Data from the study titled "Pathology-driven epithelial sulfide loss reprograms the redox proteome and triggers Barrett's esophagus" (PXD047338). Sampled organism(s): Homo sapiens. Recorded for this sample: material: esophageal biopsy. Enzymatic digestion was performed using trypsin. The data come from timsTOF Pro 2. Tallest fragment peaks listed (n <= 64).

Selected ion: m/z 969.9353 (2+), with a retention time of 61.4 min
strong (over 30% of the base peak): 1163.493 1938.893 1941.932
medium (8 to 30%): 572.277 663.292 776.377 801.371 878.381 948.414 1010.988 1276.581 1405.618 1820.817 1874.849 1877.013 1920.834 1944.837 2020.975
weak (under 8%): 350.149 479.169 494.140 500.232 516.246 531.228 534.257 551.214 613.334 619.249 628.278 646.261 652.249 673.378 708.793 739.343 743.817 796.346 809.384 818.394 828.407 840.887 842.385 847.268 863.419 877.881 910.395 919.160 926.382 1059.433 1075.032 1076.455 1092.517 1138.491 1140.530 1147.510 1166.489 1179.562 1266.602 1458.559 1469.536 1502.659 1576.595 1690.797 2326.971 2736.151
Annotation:
  572.277 y5
  801.371 y7
  948.414 y8
  1076.455 y9
  1163.493 y10
  1276.581 y11
  1405.618 y12
  796.346 y14++
  877.881 y15++
  534.257 b5
  663.292 b6
  776.377 b7
  863.419 b8
  1138.491 b10
  809.384 b14++
  910.395 b16++
  1059.433 y9-NH3
  516.246 b5-H2O
  878.381 y15++ isotope
Proposed peptide: ALYDAELSQM(ox)QTHISDT
Assignment confidence: 99%
Mods: oxidation on M10 | Elemental formula: C81H127N21O32S | Theoretical neutral mass: 1937.8677 Da | Precursor error: -6.0 ppm | Share of listed intensity explained: 33% | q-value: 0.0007 | Observed mass: 1937.856 Da | Order not shown by the fragments: A1-L2, D4-A5, Q11-T12, H13-I14, S15-D16